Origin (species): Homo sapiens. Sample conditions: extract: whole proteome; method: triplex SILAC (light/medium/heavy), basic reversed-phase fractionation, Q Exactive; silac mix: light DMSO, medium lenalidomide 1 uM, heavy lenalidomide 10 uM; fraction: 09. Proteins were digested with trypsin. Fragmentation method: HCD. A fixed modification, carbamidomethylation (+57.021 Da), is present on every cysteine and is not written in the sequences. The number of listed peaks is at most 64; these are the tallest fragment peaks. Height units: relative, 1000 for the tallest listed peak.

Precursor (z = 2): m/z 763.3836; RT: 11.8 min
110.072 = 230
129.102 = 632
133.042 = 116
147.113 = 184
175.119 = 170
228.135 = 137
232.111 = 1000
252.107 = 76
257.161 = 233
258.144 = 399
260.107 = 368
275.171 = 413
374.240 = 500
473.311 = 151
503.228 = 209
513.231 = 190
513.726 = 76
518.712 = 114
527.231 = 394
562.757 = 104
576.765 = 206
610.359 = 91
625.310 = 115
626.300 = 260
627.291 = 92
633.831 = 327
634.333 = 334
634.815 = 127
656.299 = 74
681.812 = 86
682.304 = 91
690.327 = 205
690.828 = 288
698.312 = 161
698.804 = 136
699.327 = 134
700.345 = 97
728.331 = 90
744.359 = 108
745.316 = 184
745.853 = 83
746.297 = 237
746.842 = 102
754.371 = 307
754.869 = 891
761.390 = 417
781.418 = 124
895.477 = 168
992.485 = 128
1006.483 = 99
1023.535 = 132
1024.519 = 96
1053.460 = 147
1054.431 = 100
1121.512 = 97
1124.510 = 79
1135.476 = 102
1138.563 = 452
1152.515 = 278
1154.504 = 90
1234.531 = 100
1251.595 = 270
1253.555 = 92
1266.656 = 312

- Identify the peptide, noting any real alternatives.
  CVKDQNGNHVVQK
Chance of being right: 99%
Not ruled out: nothing close

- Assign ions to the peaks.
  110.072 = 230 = immonium H
129.102 = 632 = y1-H2O
133.042 = 116 = a1
147.113 = 184 = y1
175.119 = 170 = ?
228.135 = 137 = internal VQ
232.111 = 1000 = a2
252.107 = 76 = internal NH
257.161 = 233 = y2-H2O
258.144 = 399 = y2-NH3
260.107 = 368 = b2
275.171 = 413 = y2
374.240 = 500 = y3
473.311 = 151 = y4
503.228 = 209 = b4
513.231 = 190 = ?
513.726 = 76 = ?
518.712 = 114 = b9-NH3^2
527.231 = 394 = b9^2
562.757 = 104 = ?
576.765 = 206 = b10^2
610.359 = 91 = ?
625.310 = 115 = ?
626.300 = 260 = b11^2
627.291 = 92 = ?
633.831 = 327 = y11^2
634.333 = 334 = y11^2 13C
634.815 = 127 = ?
656.299 = 74 = ?
681.812 = 86 = b12-NH3^2
682.304 = 91 = ?
690.327 = 205 = b12^2
690.828 = 288 = b12^2 13C
698.312 = 161 = ?
698.804 = 136 = ?
699.327 = 134 = ?
700.345 = 97 = ?
728.331 = 90 = ?
744.359 = 108 = ?
745.316 = 184 = ?
745.853 = 83 = ?
746.297 = 237 = ?
746.842 = 102 = ?
754.371 = 307 = precursor-H2O^2
754.869 = 891 = precursor-NH3^2
761.390 = 417 = ?
781.418 = 124 = ?
895.477 = 168 = y8
992.485 = 128 = ?
1006.483 = 99 = ?
1023.535 = 132 = y9
1024.519 = 96 = ?
1053.460 = 147 = b9
1054.431 = 100 = ?
1121.512 = 97 = ?
1124.510 = 79 = ?
1135.476 = 102 = ?
1138.563 = 452 = y10
1152.515 = 278 = b10
1154.504 = 90 = ?
1234.531 = 100 = ?
1251.595 = 270 = b11
1253.555 = 92 = ?
1266.656 = 312 = y11